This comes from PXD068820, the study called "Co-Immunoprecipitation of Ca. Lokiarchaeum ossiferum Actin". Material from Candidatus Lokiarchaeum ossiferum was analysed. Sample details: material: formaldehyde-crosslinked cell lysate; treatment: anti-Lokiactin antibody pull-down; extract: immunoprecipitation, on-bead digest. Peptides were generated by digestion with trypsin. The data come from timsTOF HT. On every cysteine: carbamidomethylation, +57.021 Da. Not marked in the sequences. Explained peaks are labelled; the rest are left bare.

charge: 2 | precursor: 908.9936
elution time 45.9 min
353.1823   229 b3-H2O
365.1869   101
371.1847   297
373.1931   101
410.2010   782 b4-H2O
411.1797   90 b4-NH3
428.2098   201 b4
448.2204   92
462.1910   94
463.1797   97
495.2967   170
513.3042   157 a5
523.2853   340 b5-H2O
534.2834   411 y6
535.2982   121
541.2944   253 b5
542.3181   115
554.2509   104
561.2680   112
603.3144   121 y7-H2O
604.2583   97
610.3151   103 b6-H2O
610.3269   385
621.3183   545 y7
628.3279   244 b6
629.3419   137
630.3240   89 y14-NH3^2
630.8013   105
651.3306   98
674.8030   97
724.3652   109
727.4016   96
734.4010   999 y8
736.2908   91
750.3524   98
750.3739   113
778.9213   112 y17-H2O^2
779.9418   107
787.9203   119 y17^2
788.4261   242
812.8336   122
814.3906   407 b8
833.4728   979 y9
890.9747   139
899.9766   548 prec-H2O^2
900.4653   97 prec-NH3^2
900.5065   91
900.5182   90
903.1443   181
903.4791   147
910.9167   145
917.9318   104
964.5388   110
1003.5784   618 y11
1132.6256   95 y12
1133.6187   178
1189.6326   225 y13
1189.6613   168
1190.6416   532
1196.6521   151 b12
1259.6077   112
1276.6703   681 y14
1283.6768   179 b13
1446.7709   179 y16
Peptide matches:
1) ELQGLSGEGIVLSGSGVSK: 0.99
Modifications: none
Calculated monoisotopic mass: 1815.9578 Da
Precursor mass error: +8.2 ppm
Share of listed intensity explained: 63%
Bond coverage: 11 of 18
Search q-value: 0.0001
Protein: Uncharacterized protein (NEF87_003653, A0ABY6HV25)
Protein positions: 112-130
Protein's organism: Candidatus Lokiarchaeum
Measured neutral mass: 1815.973 Da
Stretches of unproven order: E1-L2, G9-I10, G14-K19